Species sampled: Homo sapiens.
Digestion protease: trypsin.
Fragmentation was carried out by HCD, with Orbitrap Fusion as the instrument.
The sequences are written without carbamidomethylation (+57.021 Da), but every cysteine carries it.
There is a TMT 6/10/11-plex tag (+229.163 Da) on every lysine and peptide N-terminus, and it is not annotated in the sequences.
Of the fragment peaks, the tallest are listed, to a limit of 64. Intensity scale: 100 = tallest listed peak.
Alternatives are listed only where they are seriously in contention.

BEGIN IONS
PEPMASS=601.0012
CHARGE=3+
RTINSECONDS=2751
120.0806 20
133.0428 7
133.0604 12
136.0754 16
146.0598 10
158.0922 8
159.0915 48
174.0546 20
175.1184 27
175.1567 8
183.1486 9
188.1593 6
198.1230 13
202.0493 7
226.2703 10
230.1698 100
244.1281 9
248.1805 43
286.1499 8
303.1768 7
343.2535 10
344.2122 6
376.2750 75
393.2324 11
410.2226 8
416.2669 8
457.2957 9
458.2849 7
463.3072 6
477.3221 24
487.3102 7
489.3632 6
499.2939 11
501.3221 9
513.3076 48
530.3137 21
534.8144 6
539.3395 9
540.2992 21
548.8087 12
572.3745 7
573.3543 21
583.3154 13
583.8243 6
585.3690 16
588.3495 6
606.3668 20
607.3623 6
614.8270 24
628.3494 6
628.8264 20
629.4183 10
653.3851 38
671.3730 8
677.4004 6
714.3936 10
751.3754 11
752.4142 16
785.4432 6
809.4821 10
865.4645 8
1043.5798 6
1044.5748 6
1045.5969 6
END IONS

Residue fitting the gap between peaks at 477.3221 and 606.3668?
The spacing of 129.0447 matches glutamate (E), whose residue mass is 129.0426.

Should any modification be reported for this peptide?
No, there is none to report.

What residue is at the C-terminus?
K, lysine.

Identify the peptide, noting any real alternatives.
  YFLVGSNNAETK (confidence 0.99)

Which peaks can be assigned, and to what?
376.2750 [y1], 477.3221 [y2], 606.3668 [y3], 677.4004 [y4], 393.2324 [b1], 540.2992 [b2], 653.3851 [b3], 588.3495 [y3-H2O], 244.1281 [int(VGS)], 120.0806 [F immonium], 136.0754 [Y immonium], 230.1698 [whole tag]

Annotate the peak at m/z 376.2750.
The signal at m/z 376.2750 corresponds to y1, namely the last residue (K), charge 1+.

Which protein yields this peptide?
Polyphosphoinositide phosphatase (FIG4, Q92562), residues 24 to 35.